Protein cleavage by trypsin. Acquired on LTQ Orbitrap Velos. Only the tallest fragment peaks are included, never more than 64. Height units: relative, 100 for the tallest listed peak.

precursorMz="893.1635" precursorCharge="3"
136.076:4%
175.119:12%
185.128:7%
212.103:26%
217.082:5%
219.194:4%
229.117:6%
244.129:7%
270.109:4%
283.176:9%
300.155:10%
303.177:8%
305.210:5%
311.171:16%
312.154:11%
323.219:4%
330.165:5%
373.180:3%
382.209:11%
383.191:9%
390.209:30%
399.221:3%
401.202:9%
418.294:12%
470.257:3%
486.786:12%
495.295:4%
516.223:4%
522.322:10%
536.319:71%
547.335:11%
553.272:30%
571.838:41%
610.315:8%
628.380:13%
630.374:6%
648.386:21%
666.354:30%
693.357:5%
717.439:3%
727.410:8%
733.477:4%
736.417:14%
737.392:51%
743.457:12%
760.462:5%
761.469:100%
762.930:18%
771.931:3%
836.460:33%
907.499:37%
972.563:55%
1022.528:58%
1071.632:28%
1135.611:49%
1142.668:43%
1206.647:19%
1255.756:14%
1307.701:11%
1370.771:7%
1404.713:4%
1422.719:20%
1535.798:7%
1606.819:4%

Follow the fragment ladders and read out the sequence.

From precursor m/z 893.1635 and charge 3+, the neutral mass comes to 2676.469 Da.

y series, C-terminal residue first, counted from water plus a proton (19.018):
y1 175.119: +156.101 = R
y2 303.177: +128.058 = Q
y3 390.209: +87.032 = S
y4 553.272: +163.063 = Y
y5 666.354: +113.082 = L/I
y6 737.392: +71.038 = A
y7 836.460: +99.068 = V
y8 907.499: +71.039 = A
y9 1022.528: +115.029 = D
y10 1135.611: +113.083 = L/I
y11 1206.647: +71.036 = A
y12 1307.701: +101.054 = T
y13 1422.719: +115.018 = D
y14 1535.798: +113.079 = L/I
Final y -> MH+: 1141.68 = a gap, not read here

The b ladder begins at 1.007 (a proton) and is read from the N-terminus:
b1 418.294: +417.287 = L/I with the terminal +304.21
b2 547.335: +129.041 = E
b3 648.386: +101.051 = T
b4 761.469: +113.083 = L/I
b6 972.563: +211.094 = a mass that would fit N + P
b7 1071.632: +99.069 = V
b8 1142.668: +71.036 = A
b9 1255.756: +113.088 = L/I
b10 1370.771: +115.015 = D

Result: (itraq8)-LETL[211.094 Da]VALDTALDAVALYSQR, incomplete where a mass is shown. Read L as L or I.

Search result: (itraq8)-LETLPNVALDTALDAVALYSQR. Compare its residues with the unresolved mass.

The gap of 211.094 is PN, calculated 211.096.
Total: 2676.464 Da calculated, 2676.469 Da from the precursor.

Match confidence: very strong
Fragment annotation:
b4: 761.469
y9: 1022.528
b6: 972.563
y6: 737.392
y10: 1135.611
b8: 1142.668
y8: 907.499
y7: 836.460
y3: 390.209
y4: 553.272
y5: 666.354
b7: 1071.632
PN internal: 212.103
b3: 648.386
y13: 1422.719
y11: 1206.647
PNV internal: 311.171
b9: 1255.756
b4-H2O: 743.457
b1: 418.294
y1: 175.119
y12: 1307.701
LDT-H2O internal: 312.154
PNVA internal: 382.209
b2: 547.335
ALD internal: 300.155
ALDT internal: 401.202
PNVALD internal: 610.315
y2: 303.177
b10: 1370.771
y14: 1535.798
AL internal: 185.128
b3-H2O: 630.374
LD internal: 229.117
DT internal: 217.082
tag ion: 305.210
LDT internal: 330.165
PNVAL internal: 495.295
y13-H2O: 1404.713
a4: 733.477
immonium Y: 136.076
y3-NH3: 373.180
VALD internal: 399.221